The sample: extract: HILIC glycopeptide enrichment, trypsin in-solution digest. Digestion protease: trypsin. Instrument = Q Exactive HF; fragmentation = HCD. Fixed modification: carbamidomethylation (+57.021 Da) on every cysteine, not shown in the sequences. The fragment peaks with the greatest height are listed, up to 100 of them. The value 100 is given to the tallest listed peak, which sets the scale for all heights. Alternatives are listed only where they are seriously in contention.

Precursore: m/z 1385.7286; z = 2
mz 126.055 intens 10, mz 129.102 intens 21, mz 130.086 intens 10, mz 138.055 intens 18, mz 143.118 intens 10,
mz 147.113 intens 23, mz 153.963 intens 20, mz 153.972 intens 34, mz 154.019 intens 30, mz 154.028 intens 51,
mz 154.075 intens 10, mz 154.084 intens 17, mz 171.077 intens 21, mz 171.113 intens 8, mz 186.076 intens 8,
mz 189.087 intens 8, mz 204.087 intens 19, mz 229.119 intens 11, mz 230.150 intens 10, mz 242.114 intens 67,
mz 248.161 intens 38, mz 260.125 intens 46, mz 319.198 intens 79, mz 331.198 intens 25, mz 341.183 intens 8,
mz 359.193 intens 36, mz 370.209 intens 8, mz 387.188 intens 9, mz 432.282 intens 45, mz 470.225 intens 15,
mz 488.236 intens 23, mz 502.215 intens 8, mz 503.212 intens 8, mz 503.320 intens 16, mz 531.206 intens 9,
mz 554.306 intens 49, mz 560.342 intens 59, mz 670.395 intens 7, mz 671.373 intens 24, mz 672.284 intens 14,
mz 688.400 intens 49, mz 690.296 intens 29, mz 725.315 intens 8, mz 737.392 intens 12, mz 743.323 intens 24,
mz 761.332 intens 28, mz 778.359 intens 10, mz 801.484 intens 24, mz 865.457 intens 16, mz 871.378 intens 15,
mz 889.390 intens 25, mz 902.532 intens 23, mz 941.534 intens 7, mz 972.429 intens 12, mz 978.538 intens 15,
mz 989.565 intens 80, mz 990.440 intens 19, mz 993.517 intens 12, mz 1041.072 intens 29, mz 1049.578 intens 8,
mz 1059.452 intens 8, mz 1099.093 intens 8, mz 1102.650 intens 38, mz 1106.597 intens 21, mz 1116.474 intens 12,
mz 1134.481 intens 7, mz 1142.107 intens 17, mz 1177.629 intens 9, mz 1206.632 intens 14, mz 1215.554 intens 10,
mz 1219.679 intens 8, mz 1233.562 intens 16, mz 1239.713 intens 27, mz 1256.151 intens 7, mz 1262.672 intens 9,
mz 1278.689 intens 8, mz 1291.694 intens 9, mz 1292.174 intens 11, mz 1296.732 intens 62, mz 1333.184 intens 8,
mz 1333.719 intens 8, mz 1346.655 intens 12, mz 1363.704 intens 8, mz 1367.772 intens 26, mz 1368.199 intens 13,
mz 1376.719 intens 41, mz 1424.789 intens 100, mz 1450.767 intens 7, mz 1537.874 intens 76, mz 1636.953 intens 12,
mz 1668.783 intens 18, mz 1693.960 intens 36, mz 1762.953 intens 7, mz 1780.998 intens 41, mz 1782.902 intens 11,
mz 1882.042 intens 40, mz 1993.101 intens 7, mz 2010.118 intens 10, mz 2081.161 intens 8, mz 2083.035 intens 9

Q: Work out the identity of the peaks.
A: 147.113 (y1 +K); 248.161 (y2 +T); 319.198 (y3 +A); 432.282 (y4 +I); 503.320 (y5 +A); 560.342 (y6 +G); 688.400 (y7 +Q); 801.484 (y8 +I); 902.532 (y9 +T); 989.565 (y10 +S); 1102.650 (y11 +I); 1239.713 (y12 +H); 1296.732 (y13 +G); 1367.772 (y14 +A); 1424.789 (y15 +G); 1537.874 (y16 +L); 1636.953 (y17 +V); 1693.960 (y18 +G); 1780.998 (y19 +S); 1882.042 (y20 +T); 941.534 (y20(2+)); 2010.118 (y21 +Q); 1041.072 (y22(2+) +A); 1142.107 (y24(2+) +SD); 1206.632 (y25(2+) +E); 1256.151 (y26(2+) +V); 189.087 (b2 +TS); 260.125 (b3 +A); 359.193 (b4 +V); 488.236 (b5 +E); 690.296 (b7 +SD); 761.332 (b8 +A); 889.390 (b9 +Q); 990.440 (b10 +T); 1233.562 (b13 +SGV); 1346.655 (b14 +L); 1668.783 (b18); 2083.035 (b22); 129.102 (y1-H2O); 130.086 (y1-NH3); 230.150 (y2-H2O); 670.395 (y7-H2O); 671.373 (y7-NH3); 171.077 (b2-H2O); 242.114 (b3-H2O); 341.183 (b4-H2O); 470.225 (b5-H2O); 672.284 (b7-H2O); 743.323 (b8-H2O); 871.378 (b9-H2O); 972.429 (b10-H2O); 1059.452 (b11-H2O); 1116.474 (b12-H2O); 1215.554 (b13-H2O); 331.198 (a4); 1376.719 (prec-H2O(2+)); 143.118 (AV-CO internal); 171.113 (AV internal); 229.119 (VE internal); 370.209 (IQGA internal); 387.188 (SAVE internal)

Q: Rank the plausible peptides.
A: TSAVESDAQTSGVLGAGHISTIQGAIATK
Conf.: near certain

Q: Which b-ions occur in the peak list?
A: b2, b3, b4, b5, b7, b8, b9, b10, b13, b14, b18 and b22.